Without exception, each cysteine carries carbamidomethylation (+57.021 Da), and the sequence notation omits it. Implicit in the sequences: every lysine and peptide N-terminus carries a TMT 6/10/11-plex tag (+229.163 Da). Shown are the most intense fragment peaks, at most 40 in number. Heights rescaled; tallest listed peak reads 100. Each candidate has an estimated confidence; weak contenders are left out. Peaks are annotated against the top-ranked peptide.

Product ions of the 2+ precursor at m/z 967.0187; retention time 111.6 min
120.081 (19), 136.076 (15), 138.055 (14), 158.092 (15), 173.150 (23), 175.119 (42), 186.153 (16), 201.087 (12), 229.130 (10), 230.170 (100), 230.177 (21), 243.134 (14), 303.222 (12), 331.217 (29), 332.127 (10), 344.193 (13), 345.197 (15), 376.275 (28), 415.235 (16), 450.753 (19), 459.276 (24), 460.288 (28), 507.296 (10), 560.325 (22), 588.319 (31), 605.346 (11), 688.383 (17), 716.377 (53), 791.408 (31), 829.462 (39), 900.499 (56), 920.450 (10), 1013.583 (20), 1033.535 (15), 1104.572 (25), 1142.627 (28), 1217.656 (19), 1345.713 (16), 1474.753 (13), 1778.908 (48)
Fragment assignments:
* 175.119 = y1 +R
* 460.288 = y4 +LTA
* 791.408 = y7 +MAE
* 920.450 = y8 +E
* 1033.535 = y9 +L
* 1104.572 = y10 +A
* 1217.656 = y11 +L
* 1345.713 = y12 +Q
* 1474.753 = y13 +E
* 331.217 = b1 +T
* 459.276 = b2 +Q
* 588.319 = b3 +E
* 716.377 = b4 +Q
* 829.462 = b5 +L
* 900.499 = b6 +A
* 1013.583 = b7 +L
* 1142.627 = b8 +E
* 158.092 = y1-NH3
* 229.130 = y2-NH3
* 303.222 = a1
* 560.325 = a3
* 688.383 = a4
* 201.087 = AE internal
* 243.134 = LE internal
* 332.127 = EMA internal
* 230.170 = tag ion
Proposed peptide: TQEQLALEMAELTAR
Probability: 0.99
Other possibilities: none
PTMs: only the fixed ones
Elemental formula: C79[13C]4H142N21[15N]O28S
Mass error: +2.0 ppm
Intensity explained: 72%
Backbone bonds with an ion: 10 of 14
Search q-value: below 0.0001
Protein: Moesin (MSN, P26038)
Position in protein: 413-427
Organism: Homo sapiens
Measured neutral mass: 1932.023 Da
Order not fixed by the main ion series: M9-E11, L12-A14

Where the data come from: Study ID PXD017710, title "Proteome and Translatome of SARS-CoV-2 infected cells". organism=Homo sapiens. Sample conditions: run type: fraction series; material: cells; fraction: 3. The proteins had been digested by trypsin. The mass spectrometer used was Q Exactive HF, with HCD as the fragmentation method.